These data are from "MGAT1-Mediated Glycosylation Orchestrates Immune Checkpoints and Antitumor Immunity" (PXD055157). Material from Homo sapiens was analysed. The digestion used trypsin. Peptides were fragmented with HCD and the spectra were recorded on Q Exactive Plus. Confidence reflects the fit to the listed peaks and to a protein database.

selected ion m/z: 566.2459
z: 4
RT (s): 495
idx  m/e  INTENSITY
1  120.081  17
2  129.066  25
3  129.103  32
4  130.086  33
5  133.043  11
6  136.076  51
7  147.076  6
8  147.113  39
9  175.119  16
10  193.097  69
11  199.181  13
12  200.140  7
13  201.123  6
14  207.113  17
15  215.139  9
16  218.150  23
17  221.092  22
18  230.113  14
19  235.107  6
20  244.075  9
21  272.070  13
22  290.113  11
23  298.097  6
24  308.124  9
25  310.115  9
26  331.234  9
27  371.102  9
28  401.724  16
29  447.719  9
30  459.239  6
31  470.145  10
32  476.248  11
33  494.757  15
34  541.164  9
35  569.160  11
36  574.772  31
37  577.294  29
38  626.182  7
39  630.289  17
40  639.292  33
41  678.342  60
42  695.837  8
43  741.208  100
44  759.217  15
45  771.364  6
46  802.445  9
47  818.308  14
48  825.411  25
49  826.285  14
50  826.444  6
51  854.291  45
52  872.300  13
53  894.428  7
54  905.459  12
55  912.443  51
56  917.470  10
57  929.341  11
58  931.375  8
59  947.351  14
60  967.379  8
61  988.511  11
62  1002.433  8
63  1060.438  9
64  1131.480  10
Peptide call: SFSANMMEESEM(+15.99)C(+57.02)AVPGGLAK (0.55); SFSANMM(+15.99)EESEMC(+57.02)AVPGGLAK (0.20); SFSANM(+15.99)MEESEMC(+57.02)AVPGGLAK (0.15)
Protein match: Xin actin-binding repeat-containing protein 2 (XIRP2, A4UGR9)
Location: 62-82
Measured neutral mass: 2260.954 Da
Peak assignments for the first candidate: 147.11 = y1; 130.09 = y1-17; 129.10 = y1-18; 574.77 = y11^2; 218.15 = y2; 120.08 = immonium F; 207.11 = a2; 133.04 = immonium C(cam); 1131.48 = parent^2; 331.23 = y3; 200.14 = y2-18; 201.12 = y2-17; 235.11 = b2
Probable co-eluting peptide: GYSFTTTAER (2+, m/z 566.77): 175.12 = y1; 221.09 = b2; 308.12 = b3; 476.25 = y4; 577.29 = y5; 678.34 = y6; 825.41 = y7; 912.44 = y8